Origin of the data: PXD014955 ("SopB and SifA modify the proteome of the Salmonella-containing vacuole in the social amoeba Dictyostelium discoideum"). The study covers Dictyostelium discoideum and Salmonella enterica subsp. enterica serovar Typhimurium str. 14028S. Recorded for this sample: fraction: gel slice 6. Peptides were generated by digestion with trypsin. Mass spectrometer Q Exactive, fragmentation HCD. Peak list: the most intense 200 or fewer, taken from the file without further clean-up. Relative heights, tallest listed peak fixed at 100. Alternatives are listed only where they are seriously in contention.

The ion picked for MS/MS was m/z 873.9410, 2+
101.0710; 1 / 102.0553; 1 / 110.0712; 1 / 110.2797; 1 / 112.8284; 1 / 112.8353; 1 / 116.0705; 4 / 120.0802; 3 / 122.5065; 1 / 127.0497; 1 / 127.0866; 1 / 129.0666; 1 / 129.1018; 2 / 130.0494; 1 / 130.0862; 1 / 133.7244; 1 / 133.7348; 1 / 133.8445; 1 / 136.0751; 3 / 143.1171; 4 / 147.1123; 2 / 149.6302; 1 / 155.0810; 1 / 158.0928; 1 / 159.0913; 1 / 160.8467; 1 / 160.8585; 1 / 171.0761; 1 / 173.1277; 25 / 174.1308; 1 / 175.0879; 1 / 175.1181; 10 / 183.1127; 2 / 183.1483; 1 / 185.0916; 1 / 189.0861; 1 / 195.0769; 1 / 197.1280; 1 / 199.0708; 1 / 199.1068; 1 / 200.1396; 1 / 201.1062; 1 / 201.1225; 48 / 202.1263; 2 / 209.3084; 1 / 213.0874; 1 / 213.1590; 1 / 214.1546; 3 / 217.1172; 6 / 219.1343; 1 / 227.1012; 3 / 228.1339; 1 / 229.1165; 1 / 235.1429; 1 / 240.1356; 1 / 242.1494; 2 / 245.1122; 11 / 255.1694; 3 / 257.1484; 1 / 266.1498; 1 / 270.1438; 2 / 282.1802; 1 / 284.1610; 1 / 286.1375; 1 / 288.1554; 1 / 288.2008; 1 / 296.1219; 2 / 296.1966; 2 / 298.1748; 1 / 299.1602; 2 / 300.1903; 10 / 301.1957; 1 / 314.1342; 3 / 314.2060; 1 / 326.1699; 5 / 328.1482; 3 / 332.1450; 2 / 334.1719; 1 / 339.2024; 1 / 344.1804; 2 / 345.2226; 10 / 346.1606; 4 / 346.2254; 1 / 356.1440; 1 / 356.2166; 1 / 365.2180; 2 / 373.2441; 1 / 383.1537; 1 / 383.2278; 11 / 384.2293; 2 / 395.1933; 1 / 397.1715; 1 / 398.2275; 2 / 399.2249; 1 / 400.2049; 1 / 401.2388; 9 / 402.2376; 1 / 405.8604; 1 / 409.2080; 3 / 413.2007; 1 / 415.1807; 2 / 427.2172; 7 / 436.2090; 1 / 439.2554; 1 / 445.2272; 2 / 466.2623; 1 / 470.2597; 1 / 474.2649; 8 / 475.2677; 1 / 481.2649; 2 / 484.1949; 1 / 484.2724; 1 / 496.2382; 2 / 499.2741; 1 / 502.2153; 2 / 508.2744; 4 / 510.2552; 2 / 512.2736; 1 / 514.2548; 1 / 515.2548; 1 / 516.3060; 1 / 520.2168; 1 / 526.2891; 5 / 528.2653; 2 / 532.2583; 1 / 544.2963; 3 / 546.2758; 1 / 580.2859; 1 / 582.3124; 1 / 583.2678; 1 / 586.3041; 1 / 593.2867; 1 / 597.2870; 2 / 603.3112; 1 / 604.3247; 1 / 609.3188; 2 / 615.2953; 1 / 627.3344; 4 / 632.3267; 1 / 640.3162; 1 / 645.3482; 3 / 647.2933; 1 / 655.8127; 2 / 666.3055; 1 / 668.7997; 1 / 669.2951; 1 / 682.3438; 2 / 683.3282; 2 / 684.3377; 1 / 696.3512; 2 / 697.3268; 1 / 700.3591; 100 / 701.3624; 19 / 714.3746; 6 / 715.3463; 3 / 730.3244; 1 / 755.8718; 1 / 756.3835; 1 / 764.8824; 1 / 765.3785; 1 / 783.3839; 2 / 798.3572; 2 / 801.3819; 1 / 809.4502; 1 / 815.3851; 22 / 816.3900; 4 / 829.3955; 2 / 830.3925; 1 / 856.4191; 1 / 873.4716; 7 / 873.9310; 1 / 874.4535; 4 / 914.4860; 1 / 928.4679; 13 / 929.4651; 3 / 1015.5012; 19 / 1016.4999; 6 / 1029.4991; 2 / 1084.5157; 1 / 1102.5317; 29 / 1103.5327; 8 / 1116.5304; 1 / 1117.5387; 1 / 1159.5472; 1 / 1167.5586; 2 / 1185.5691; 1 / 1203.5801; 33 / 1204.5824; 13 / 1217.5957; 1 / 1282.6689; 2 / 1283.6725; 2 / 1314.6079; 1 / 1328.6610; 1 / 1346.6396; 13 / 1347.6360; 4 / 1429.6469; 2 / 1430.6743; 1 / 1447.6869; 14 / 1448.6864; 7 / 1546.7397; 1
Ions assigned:
ion	m/z
y1 +R	175.1181
y2 +I	288.2008
y3 +G	345.2226
y4 +E	474.2649
y5 +E	603.3112
y6 +P	700.3591
y7 +D	815.3851
y8 +L	928.4679
y9 +S	1015.5012
y10 +S	1102.5317
y11 +T	1203.5801
y12 +E[Methyl]	1346.6396
y13 +T	1447.6869
y14 +V	1546.7397
b2 +SL	201.1225
b3 +V	300.1903
b4 +T	401.2388
b5 +E[Methyl]	544.2963
b6 +T	645.3482
y1-NH3	158.0928
y6-H2O	682.3438
y6-NH3	683.3282
y7-NH3	798.3572
y10-H2O	1084.5157
y11-H2O	1185.5691
y11-H2O++	593.2867
y13-H2O++	715.3463
b2-H2O	183.1127
b3-H2O	282.1802
b4-H2O	383.2278
b5-H2O	526.2891
b6-H2O	627.3344
b9-H2O	914.4860
b10-H2O	1029.4991
a2	173.1277
a4	373.2441
internal TS-H2O	171.0761
internal DP-CO	185.0916
internal TS	189.0861
internal PE-CO	199.1068
internal DP	213.0874
internal LV	213.1590
internal TE[Methyl]-CO	217.1172
internal PE	227.1012
internal LD	229.1165
internal TE[Methyl]	245.1122
internal SSL-H2O	270.1438
internal SSL	288.1554
internal LVT-H2O	296.1966
internal E[Methyl]TS-H2O	314.1342
internal LVT	314.2060
internal LDP	326.1699
internal TE[Methyl]T-H2O	328.1482
internal E[Methyl]TS	332.1450
internal VTE[Methyl]	344.1804
internal TE[Methyl]T	346.1606
internal PEE	356.1440
internal SLDP	413.2007
internal VTE[Methyl]T	445.2272
imm. E	102.0553
a2 isotope	174.1308
b2 isotope	202.1263
b3 isotope	301.1957
y3 isotope	346.2254
b4-H2O isotope	384.2293
y4 isotope	475.2677
y6-NH3 isotope	684.3377
y6 isotope	701.3624
y7 isotope	816.3900
y8 isotope	929.4651
y9 isotope	1016.4999
y10 isotope	1103.5327
y11 isotope	1204.5824
y12 isotope	1347.6360
y13 isotope	1448.6864
Candidate sequences:
- SLVTE[Methyl]TSSLDPEEGIR (very likely, 90%)
Chemical formula: C73H123N19O30 | Calculated mass: 1745.8683 Da | Mass error: -0.5 ppm | Protein: Citrate synthase, mitochondrial (cs, Q553V1) | Taxon: Dictyostelium discoideum | Order not fixed by the main ion series: S1-L2